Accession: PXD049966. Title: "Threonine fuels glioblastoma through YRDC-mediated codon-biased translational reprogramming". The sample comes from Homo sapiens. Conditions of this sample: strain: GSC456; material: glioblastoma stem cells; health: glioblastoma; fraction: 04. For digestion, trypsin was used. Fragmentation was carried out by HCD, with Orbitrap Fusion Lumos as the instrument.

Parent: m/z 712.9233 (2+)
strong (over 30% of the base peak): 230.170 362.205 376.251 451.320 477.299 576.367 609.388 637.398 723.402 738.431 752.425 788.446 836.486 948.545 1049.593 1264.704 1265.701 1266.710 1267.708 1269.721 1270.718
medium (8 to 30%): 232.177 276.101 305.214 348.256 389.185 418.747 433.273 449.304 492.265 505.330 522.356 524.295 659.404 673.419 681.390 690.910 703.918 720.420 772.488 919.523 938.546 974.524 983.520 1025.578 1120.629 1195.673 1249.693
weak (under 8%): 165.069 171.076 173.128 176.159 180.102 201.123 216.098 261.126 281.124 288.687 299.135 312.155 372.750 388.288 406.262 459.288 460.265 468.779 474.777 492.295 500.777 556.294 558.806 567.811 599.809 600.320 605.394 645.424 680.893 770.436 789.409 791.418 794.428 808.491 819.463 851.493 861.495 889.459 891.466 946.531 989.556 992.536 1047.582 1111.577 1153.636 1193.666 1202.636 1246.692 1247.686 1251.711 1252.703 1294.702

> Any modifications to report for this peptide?
Yes. Modification(s): a TMTpro tag on the N-terminus and a TMTpro tag on K7.

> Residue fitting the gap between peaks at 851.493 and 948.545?
The two peaks differ by 97.052; this matches proline (P), residue mass 97.053.

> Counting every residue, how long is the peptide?
7 residues in total.

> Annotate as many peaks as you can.
y1 +K(tmtpro) at 451.320 | y2 +W at 637.398 | y3 +D at 752.425 | y4 +V at 851.493 | y5 +P at 948.545 | y5^2 at 474.777 | y6 +T at 1049.593 | b1 +(tmtpro)-A at 376.251 | b2 +T at 477.299 | b4 +PV at 673.419 | b5 +D at 788.446 | b6 +W at 974.524 | b2-H2O at 459.288 | b5-H2O at 770.436 | a1 at 348.256 | a2 at 449.304 | a4 at 645.424 | a6 at 946.531 | parent-H2O^2 at 703.918 | int(PVD) at 312.155 | tag ion at 305.214

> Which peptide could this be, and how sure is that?
(tmtpro)-ATPVDWK(tmtpro)
Confidence in the match: 99%
Could also be: nothing close